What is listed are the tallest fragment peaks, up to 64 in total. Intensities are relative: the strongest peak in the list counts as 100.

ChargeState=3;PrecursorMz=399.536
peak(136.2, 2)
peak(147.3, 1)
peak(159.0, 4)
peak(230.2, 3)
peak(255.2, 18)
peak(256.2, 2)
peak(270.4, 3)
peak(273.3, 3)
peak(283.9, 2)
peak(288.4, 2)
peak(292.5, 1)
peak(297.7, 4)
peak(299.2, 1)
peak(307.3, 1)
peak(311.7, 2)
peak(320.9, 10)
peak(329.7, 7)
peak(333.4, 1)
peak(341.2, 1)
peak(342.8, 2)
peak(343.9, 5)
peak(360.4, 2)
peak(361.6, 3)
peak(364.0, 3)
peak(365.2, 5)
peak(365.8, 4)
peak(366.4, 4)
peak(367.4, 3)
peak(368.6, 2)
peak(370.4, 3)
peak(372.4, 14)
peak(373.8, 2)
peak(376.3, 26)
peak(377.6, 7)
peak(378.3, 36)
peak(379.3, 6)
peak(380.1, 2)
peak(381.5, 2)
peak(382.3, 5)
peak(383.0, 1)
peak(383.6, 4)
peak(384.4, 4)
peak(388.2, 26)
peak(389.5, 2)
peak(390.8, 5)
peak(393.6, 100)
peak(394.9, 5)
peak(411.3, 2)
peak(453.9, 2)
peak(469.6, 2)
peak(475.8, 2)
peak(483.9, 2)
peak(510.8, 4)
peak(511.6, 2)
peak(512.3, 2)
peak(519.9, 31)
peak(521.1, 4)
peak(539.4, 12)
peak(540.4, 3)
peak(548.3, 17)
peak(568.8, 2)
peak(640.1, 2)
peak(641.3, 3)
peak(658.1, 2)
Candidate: TGTHNM(ox)YK(tmt) - 95%
PTMs: oxidation on M6 and a TMT 6/10/11-plex tag on K8 | Molecular formula: C48[13C]4H82N13[15N]O16S | Theoretical neutral mass: 1195.5858 Da | Matched intensity: 48% | Cleavages seen: 4 of 7 | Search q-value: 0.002 | Source protein: 60S ribosomal protein L18a (PAPYR_6973, A0ABQ8UL49) | Residues: 83-90 | Organism: Paratrimastix pyriformis | Measured neutral mass: 1195.586 Da | Order not fixed by the main ion series: T3-M6
Annotation:
peak(136.2, 2) [unassigned]
peak(147.3, 1) [unassigned]
peak(159.0, 4) [b2]
peak(230.2, 3) [unassigned]
peak(255.2, 18) [unassigned]
peak(256.2, 2) [unassigned]
peak(270.4, 3) [unassigned]
peak(273.3, 3) [unassigned]
peak(283.9, 2) [unassigned]
peak(288.4, 2) [unassigned]
peak(292.5, 1) [unassigned]
peak(297.7, 4) [unassigned]
peak(299.2, 1) [unassigned]
peak(307.3, 1) [unassigned]
peak(311.7, 2) [unassigned]
peak(320.9, 10) [b6-18(2+)]
peak(329.7, 7) [b6(2+)]
peak(333.4, 1) [unassigned]
peak(341.2, 1) [unassigned]
peak(342.8, 2) [unassigned]
peak(343.9, 5) [unassigned]
peak(360.4, 2) [unassigned]
peak(361.6, 3) [unassigned]
peak(364.0, 3) [unassigned]
peak(365.2, 5) [unassigned]
peak(365.8, 4) [unassigned]
peak(366.4, 4) [unassigned]
peak(367.4, 3) [unassigned]
peak(368.6, 2) [unassigned]
peak(370.4, 3) [unassigned]
peak(372.4, 14) [unassigned]
peak(373.8, 2) [unassigned]
peak(376.3, 26) [y1]
peak(377.6, 7) [unassigned]
peak(378.3, 36) [unassigned]
peak(379.3, 6) [unassigned]
peak(380.1, 2) [unassigned]
peak(381.5, 2) [unassigned]
peak(382.3, 5) [unassigned]
peak(383.0, 1) [unassigned]
peak(383.6, 4) [unassigned]
peak(384.4, 4) [unassigned]
peak(388.2, 26) [unassigned]
peak(389.5, 2) [unassigned]
peak(390.8, 5) [unassigned]
peak(393.6, 100) [p-18(3+)]
peak(394.9, 5) [unassigned]
peak(411.3, 2) [b7(2+)]
peak(453.9, 2) [unassigned]
peak(469.6, 2) [unassigned]
peak(475.8, 2) [unassigned]
peak(483.9, 2) [unassigned]
peak(510.8, 4) [unassigned]
peak(511.6, 2) [unassigned]
peak(512.3, 2) [unassigned]
peak(519.9, 31) [y6(2+)]
peak(521.1, 4) [unassigned]
peak(539.4, 12) [y2]
peak(540.4, 3) [y2 iso1]
peak(548.3, 17) [y7(2+)]
peak(568.8, 2) [unassigned]
peak(640.1, 2) [unassigned]
peak(641.3, 3) [unassigned]
peak(658.1, 2) [unassigned]

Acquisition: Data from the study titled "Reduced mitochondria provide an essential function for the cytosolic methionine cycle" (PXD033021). Taxon: Paratrimastix pyriformis. The proteins had been digested by trypsin. Mass spectrometer: Orbitrap Fusion. Fragmentation method: CID. Fragment masses are of low resolution, good to about 0.5 m/z.